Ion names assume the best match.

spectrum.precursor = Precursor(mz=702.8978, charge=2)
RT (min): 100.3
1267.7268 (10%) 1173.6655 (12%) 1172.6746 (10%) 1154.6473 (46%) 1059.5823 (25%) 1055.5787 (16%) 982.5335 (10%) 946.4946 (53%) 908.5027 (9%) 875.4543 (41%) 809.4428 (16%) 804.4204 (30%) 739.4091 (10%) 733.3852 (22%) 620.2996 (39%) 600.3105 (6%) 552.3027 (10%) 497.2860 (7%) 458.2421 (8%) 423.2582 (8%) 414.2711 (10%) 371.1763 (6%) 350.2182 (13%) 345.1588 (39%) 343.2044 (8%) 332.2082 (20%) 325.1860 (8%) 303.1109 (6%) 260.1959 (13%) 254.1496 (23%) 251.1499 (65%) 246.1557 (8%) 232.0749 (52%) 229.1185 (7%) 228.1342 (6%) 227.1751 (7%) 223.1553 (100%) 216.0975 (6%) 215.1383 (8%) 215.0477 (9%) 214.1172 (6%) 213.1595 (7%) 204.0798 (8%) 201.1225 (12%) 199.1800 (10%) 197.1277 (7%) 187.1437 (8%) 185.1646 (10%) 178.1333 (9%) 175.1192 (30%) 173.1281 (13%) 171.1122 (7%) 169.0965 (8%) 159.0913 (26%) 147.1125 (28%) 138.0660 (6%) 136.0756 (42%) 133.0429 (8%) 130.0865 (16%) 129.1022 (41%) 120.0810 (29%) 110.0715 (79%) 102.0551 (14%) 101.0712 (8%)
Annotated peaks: imm E (102.0551) | imm H (110.0715) | imm F (120.0810) | y1-18 (129.1022) | y1-17 (130.0865) | imm Y (136.0756) | y1 (147.1125) | SI-28 internal (173.1281) | IV-28 internal (185.1646) | SI internal (201.1225) | IV internal (213.1595) | a2 (223.1553) | b2 (251.1499) | y2 (260.1959) | b3-18 (332.2082) | b3 (350.2182) | y3 (423.2582) | b4 (497.2860) | y4 (552.3027) | y7 (809.4428) | y8 (908.5027) | b9 (982.5335) | y9 (1055.5787) | y10 (1154.6473) | y11 (1267.7268)
Likeliest peptide: HIVFVGSIEYLK [very strong]
Modified residues: none
Formula: C68H105N15O17
Share of listed intensity explained: 51%
Protein match: Calcium-activated potassium channel subunit alpha-1 (Kcnma1, Q08460)
Organism: Mus musculus
Measured neutral mass: 1403.781 Da

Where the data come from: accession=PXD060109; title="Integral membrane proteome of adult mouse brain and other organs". This one is from Mus musculus. Digestion protease: trypsin.